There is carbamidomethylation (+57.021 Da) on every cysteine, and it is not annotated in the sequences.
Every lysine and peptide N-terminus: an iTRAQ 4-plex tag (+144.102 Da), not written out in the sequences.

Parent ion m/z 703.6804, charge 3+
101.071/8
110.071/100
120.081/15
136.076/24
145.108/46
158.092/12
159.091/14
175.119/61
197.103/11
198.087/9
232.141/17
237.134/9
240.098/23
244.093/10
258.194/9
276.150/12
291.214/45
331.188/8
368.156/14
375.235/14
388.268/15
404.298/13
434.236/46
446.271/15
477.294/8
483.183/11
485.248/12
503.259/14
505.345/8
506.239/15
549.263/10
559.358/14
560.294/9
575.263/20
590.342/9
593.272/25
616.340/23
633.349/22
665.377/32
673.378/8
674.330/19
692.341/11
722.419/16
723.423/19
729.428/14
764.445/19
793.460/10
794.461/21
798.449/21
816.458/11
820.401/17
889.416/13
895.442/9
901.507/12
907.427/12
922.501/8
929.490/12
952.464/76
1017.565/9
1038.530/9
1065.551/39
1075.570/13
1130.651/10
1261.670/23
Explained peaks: y1 (175.119), y7 (895.442), y8 (952.464), y9 (1065.551), b1 (276.150), b3 (506.239), b4 (593.272), b5 (692.341), b6 (820.401), b7 (907.427), y1-NH3 (158.092), b4-H2O (575.263), b5-H2O (674.330), b7-H2O (889.416), imm(Q) (101.071), imm(H) (110.071), imm(Y) (136.076), imm(W) (159.091), tag ion (145.108)
Matches: {"MTESVQSHIGSLNWGYR": "confident, 99%"}
Theoretical neutral mass: 2108.0231 Da
Mass error: -1.8 ppm
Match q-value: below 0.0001
Protein match: Thioredoxin reductase 1, cytoplasmic (Txnrd1, Q9JMH6)
Observed mass: 2108.019 Da

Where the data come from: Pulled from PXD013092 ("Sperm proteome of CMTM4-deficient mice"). Origin (species): Mus musculus. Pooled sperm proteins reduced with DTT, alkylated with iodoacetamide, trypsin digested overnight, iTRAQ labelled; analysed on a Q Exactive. Sample conditions: material: sperm; itraq mix: Cmtm4 knockout and wild type. Peptides were generated by digestion with trypsin. The data come from Q Exactive.